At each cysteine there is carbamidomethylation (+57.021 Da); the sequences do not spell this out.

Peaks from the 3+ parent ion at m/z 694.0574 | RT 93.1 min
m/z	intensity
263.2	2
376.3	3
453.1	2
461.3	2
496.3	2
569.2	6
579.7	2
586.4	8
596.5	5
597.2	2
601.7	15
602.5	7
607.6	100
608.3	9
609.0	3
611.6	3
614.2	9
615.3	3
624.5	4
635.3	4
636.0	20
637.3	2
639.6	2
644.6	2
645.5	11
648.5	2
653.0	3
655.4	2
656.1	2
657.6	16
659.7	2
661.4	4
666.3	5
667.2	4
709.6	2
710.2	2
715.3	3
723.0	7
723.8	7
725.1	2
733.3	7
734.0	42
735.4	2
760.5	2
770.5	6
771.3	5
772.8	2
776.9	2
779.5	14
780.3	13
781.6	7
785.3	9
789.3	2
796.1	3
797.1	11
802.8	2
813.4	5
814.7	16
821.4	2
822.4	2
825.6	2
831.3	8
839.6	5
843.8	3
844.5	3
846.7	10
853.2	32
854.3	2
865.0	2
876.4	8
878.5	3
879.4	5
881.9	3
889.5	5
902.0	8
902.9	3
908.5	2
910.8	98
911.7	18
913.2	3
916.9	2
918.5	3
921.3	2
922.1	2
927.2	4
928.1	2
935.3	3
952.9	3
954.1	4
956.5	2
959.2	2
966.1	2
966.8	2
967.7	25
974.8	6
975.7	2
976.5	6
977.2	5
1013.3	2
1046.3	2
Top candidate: KVLIAAHGNSLRALIM[Oxidation]DLE
Confidence: 99%
Formula: C91H158N26O27S | Share of listed intensity explained: 44% | Cleavages seen: 5 of 18 | Protein match: Phosphoglycerate mutase (gpm1, P36623) | Precursor neutral mass: 2079.150 Da | Order taken from the database: K1-A6, H7-L14, L18-E19
Identified fragments:
mz,ion
607.6,b17(3+)
910.8,b17(2+)
734.0,y13-H2O(2+)
853.2,b16(2+)
636.0,y5
657.6,b13-H2O(2+)
779.5,b15(2+)
596.5,b6

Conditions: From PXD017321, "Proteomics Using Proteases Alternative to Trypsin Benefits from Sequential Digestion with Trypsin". The sample originates from Schizosaccharomyces pombe OY26. Sample details: strain: oy26; material: whole cell lysate; extract: in-gel digest with GluC. Digestion protease: Glu-C. Instrument: LTQ Orbitrap Elite; fragmentation: CID. Fragment m/z values are accurate only to about 0.5.